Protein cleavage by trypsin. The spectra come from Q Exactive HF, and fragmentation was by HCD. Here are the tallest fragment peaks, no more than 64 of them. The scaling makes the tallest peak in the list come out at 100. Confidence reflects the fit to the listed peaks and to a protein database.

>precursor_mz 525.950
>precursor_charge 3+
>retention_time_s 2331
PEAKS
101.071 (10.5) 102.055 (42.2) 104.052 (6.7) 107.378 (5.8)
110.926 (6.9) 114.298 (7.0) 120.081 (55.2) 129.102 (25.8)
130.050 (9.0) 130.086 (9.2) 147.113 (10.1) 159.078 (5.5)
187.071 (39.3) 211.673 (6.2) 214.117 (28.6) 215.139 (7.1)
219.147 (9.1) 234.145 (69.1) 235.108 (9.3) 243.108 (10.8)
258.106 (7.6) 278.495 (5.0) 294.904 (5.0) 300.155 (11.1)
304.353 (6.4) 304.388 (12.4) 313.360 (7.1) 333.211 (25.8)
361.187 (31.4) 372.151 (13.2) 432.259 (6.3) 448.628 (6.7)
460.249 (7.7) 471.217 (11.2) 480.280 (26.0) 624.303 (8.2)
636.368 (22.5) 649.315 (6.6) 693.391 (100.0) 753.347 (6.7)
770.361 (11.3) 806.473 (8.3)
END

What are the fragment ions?
Imm-Q: 101.07
Imm-E: 102.06
Imm-F: 120.08
y1-H2O: 129.10
y1-NH3: 130.09
y1: 147.11
int GE: 187.07
b2: 214.12
y2: 234.15
int NQ: 243.11
int QE: 258.11
int ELG: 300.16
y3: 333.21
int GGVF: 361.19
int NQE: 372.15
b4: 471.22
y4: 480.28
y6: 636.37
y7: 693.39
b7: 770.36
y8: 806.47

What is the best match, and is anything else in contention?
#1 VNQELGEIGGVFVSK, 0.99

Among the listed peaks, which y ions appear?
y1, y2, y3, y4, y6, y7 and y8.

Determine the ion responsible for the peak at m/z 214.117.
It is b2 at m/z 214.117: the first 2 residues (VN), charge 1+.

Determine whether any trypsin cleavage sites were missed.
It has none.